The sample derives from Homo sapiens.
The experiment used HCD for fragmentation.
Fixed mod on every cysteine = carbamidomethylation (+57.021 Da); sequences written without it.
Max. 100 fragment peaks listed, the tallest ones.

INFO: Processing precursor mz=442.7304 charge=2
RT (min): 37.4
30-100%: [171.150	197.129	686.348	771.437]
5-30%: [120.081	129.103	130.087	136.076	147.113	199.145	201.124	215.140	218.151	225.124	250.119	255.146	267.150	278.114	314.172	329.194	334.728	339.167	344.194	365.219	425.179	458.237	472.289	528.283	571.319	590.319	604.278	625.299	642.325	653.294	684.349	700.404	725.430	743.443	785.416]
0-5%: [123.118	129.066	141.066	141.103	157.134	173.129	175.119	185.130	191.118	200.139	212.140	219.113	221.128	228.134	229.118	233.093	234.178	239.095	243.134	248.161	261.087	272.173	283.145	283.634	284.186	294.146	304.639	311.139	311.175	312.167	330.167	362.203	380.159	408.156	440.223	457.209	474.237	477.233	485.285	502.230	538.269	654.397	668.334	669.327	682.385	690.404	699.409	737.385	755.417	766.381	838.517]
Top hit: ELNYFAK
Conf.: 90%
Other candidates: VVDEHSAK, 5%
Error: +2.6 ppm | Share of listed intensity explained: 31% | Bond coverage: 6 of 6 | Order not fixed by the main ion series: none
Fragment annotation (first sequence): y1 +K (147.113) | y2 +A (218.151) | y3 +F (365.219) | y4 +Y (528.283) | y5 +N (642.325) | y6 +L (755.417) | b2 +EL (243.134) | y1-H2O (129.103) | y1-NH3 (130.087) | y2-H2O (200.139) | y2-NH3 (201.124) | y5-NH3 (625.299) | b2-H2O (225.124) | b3-H2O (339.167) | b4-H2O (502.230) | a2 (215.140) | internal-LNYF (538.269) | Imm-F (120.081) | Imm-Y (136.076)